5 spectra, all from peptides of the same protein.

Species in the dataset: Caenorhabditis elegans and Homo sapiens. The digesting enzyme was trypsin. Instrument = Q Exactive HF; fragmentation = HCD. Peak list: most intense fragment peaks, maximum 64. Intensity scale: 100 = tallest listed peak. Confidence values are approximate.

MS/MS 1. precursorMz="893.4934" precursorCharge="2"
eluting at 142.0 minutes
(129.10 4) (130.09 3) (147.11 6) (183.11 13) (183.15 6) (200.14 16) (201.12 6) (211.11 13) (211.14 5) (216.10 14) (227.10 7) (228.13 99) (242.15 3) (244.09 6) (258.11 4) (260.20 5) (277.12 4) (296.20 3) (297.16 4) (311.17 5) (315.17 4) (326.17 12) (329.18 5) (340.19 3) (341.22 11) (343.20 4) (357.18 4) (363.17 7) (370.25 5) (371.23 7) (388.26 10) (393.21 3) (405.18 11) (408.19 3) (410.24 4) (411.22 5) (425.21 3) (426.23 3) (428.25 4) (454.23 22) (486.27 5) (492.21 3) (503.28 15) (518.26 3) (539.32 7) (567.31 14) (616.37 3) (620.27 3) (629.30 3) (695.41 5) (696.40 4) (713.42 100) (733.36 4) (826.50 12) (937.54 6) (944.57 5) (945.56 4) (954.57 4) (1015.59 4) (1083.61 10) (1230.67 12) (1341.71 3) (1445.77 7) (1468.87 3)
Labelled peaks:
ion	m/z
y1	147.11
y2	260.20
y3	388.26
y4	503.28
y5	616.37
y6	713.42
y7	826.50
y8	954.57
y9	1083.61
y10	1230.67
y12	1445.77
b2	228.13
b3	341.22
b4	428.25
y1-H2O	129.10
y1-NH3	130.09
y3-H2O	370.25
y3-NH3	371.23
y6-H2O	695.41
y8-NH3	937.54
y11-NH3	1341.71
b2-NH3	211.11
b4-H2O	410.24
b4-NH3	411.22
a2	200.14
internal IS-H2O	183.11
internal IP-CO	183.15
internal IS	201.12
internal IP	211.14
internal SQ	216.10
internal QI	242.15
internal DQ	244.09
internal EQ	258.11
internal FE	277.12
internal NIS-H2O	297.16
internal ISQ-H2O	311.17
internal NIS	315.17
internal PLD	326.17
internal ISQ	329.18
internal LDQ	357.18
internal SQF	363.17
internal QFE	405.18
internal PLDQ	454.23
internal SQFE	492.21
internal FEQI	518.26
internal PLDQL	567.31
Assignment: LNISQFEQIPLDQLK, 0.99

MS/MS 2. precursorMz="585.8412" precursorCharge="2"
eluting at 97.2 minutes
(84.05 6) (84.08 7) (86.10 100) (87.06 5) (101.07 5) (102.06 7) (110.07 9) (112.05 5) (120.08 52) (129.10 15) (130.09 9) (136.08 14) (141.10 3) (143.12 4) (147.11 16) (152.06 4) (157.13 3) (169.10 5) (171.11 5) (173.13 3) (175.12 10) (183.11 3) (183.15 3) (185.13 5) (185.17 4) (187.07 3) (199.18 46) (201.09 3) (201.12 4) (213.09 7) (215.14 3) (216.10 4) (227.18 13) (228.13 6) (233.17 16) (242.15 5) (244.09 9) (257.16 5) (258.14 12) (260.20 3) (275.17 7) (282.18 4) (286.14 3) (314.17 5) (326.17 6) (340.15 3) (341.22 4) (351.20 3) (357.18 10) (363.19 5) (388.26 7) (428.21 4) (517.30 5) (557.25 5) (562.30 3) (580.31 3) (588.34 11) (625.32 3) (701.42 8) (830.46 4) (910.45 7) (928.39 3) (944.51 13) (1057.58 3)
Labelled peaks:
ion	m/z
y1	147.11
y2	275.17
y3	388.26
y4	517.30
y5	588.34
y6	701.42
y7	830.46
y8	944.51
y9	1057.58
b2	227.18
b3	341.22
y1-H2O	129.10
y1-NH3	130.09
y2-H2O	257.16
y2-NH3	258.14
a2	199.18
internal LA-CO	157.13
internal LA	185.13
internal AE	201.09
internal NE-CO	216.10
internal LN	228.13
internal IQ	242.15
internal NE	244.09
internal LNE	357.18
internal NELA	428.21
Imm-E-H2O	84.05
Imm-K-NH3	84.08
Imm-L/I	86.10
Imm-N	87.06
Imm-Q	101.07
Imm-E	102.06
Assignment: ILNELAEIQK, 0.99

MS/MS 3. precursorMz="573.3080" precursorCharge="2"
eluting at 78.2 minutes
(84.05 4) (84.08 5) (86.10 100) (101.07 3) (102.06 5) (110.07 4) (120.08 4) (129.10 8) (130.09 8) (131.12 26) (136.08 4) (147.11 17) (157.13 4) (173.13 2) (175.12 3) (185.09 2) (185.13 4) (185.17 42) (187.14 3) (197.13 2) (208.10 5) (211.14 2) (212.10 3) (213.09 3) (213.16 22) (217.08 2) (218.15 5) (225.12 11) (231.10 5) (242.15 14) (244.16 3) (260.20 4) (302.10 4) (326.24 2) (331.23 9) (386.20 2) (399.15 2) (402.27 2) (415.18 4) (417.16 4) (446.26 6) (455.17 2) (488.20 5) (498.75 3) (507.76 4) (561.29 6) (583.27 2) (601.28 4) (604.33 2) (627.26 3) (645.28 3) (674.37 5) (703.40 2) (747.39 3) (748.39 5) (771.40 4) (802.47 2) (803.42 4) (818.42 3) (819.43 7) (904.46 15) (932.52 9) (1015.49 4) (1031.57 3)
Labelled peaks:
ion	m/z
y1	147.11
y2	260.20
y3	331.23
y4	446.26
y5	561.29
y6	674.37
y7	803.42
y8	904.46
b2	242.15
y1-H2O	129.10
y1-NH3	130.09
y9-NH3	1015.49
y9-H2O^2	507.76
b2-NH3	225.12
internal AI-CO	157.13
internal AI	185.13
internal TE-H2O	213.09
internal TE	231.10
internal DDA	302.10
internal LDDA	415.18
Imm-E-H2O	84.05
Imm-K-NH3	84.08
Imm-L/I	86.10
Imm-Q	101.07
Imm-E	102.06
Assignment: LQTELDDAIK, 0.99

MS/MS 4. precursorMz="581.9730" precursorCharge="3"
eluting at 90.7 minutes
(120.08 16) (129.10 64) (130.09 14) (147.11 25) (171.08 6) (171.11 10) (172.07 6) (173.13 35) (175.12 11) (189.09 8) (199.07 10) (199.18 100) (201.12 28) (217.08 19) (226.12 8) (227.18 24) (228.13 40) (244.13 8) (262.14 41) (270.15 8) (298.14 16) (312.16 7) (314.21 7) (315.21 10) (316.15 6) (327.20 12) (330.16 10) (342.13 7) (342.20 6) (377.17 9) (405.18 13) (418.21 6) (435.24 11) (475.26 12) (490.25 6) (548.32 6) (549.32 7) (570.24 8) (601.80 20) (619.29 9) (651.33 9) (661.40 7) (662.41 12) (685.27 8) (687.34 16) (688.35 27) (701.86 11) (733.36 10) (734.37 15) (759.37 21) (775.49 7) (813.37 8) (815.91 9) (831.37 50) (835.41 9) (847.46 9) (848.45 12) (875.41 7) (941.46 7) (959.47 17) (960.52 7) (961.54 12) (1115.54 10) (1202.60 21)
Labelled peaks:
ion	m/z
y1	147.11
y2	262.14
y3	377.17
y3^2	189.09
y4	490.25
y5	619.29
y7	831.37
y8	959.47
y10	1115.54
y11	1202.60
y11^2	601.80
y12^2	651.33
y13^2	701.86
y14^2	759.37
y15^2	815.91
b2	227.18
b3	342.20
y1-H2O	129.10
y1-NH3	130.09
y2-H2O	244.13
y7-H2O	813.37
y8-H2O	941.46
a2	199.18
a3	314.21
internal TV-CO	173.13
internal DT-H2O	199.07
internal TV	201.12
internal DT	217.08
internal DTV-H2O	298.14
internal DTV	316.15
internal PDE	342.13
internal PDELD	570.24
internal PDELDD	685.27
Assignment: LLDTVSGVKPDELDDK, 0.99

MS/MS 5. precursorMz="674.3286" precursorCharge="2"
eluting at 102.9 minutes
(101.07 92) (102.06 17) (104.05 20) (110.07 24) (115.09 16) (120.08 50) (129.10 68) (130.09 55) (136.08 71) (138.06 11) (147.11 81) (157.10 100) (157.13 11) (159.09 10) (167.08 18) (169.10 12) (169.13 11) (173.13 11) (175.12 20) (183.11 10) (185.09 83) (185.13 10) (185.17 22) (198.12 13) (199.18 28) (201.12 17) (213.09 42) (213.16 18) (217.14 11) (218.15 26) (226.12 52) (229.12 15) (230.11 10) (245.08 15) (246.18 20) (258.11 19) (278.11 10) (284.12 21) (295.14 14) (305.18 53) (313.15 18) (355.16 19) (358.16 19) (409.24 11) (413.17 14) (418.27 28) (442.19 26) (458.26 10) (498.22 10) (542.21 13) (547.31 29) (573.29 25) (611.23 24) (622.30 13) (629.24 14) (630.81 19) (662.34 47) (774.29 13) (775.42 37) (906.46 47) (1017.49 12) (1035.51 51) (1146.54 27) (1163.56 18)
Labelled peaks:
ion	m/z
y1	147.11
y2	218.15
y3	305.18
y4	418.27
y5	547.31
y6	662.34
y7	775.42
y8	906.46
y9	1035.51
y10	1163.56
y11^2	630.81
b2	185.09
b3	313.15
b4	442.19
y1-H2O	129.10
y1-NH3	130.09
y2-NH3	201.12
y9-H2O	1017.49
y10-NH3	1146.54
y11-NH3^2	622.30
b2-H2O	167.08
b3-H2O	295.14
a2	157.10
internal PQ-CO	198.12
internal PQ	226.12
internal ID	229.12
internal QE-CO	230.11
internal DE	245.08
internal QE	258.11
internal PQE	355.16
internal IDE	358.16
Imm-Q	101.07
Imm-E	102.06
Imm-M	104.05
Assignment: SPQEMIDELSAK, 0.99

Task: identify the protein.
Nuclear anchorage protein 1 (anc-1, Q9N4M4, Caenorhabditis elegans).